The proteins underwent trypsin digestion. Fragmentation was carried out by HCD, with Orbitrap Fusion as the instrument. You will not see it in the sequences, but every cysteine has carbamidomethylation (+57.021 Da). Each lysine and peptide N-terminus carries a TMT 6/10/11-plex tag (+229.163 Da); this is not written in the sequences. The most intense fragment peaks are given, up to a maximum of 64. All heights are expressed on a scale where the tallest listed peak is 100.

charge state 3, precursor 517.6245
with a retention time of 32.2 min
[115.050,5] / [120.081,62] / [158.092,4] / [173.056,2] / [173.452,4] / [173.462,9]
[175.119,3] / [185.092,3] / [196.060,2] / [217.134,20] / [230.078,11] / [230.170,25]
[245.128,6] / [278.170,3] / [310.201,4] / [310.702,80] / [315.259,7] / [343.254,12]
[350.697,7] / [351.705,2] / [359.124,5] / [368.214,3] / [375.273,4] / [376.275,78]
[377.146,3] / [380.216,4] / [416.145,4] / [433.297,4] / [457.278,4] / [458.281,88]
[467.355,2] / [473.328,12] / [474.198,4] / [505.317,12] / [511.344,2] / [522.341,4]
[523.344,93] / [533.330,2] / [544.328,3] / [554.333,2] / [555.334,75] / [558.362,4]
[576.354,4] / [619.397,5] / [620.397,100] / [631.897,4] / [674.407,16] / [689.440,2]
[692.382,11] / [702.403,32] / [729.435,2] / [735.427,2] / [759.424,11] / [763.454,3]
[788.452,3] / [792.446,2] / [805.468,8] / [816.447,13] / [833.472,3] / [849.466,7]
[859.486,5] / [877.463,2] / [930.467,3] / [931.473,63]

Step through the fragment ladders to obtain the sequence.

The precursor ion (m/z 517.6245, charge 3+) has a neutral mass of 1549.852 Da.

Series: y; read from: C-terminus; start: water plus a proton (19.018):
y1 376.275: +357.257 = K(+229.16)
y2 523.344: +147.069 = F
y3 620.397: +97.053 = P
y4 735.427: +115.030 = D
y5 792.446: +57.019 = G
y6 849.466: +57.020 = G
Gap from the last y ion to MH+: 701.39 = a gap of unknown composition

The b ions, taken from the N-terminus, build up from a proton (1.007):
b1 343.254: +342.247 = L/I with the terminal +229.16
b2 458.281: +115.027 = D
b3 555.334: +97.053 = P
b4 702.403: +147.069 = F
b5 759.424: +57.021 = G
b6 816.447: +57.023 = G
b7 931.473: +115.026 = D
Mass difference, last b ion to MH+ minus H2O: 601.38 = a gap of unknown composition

Answer: the peptide is IDPFGGDPFK, with calculated mass 1549.855 Da. The mass differences alone cannot distinguish L from I.

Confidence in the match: 99%
Marked peaks:
  620.40 y3
  523.34 y2
  458.28 b2
  310.70 y3^2
  376.28 y1
  555.33 b3
  931.47 b7
  120.08 imm. F
  702.40 b4
  230.17 cleaved tag
  217.13 int(PF-CO)
  674.41 a4
  816.45 b6
  343.25 b1
  230.08 int(GGD)
  759.42 b5
  315.26 a1
  849.47 y6
  245.13 int(PF)
  115.05 int(GG)
  474.20 int(PFGGD)
  788.45 a6
  368.21 y4^2
  377.15 int(FGGD)
  735.43 y4
  173.06 int(GD)
  792.45 y5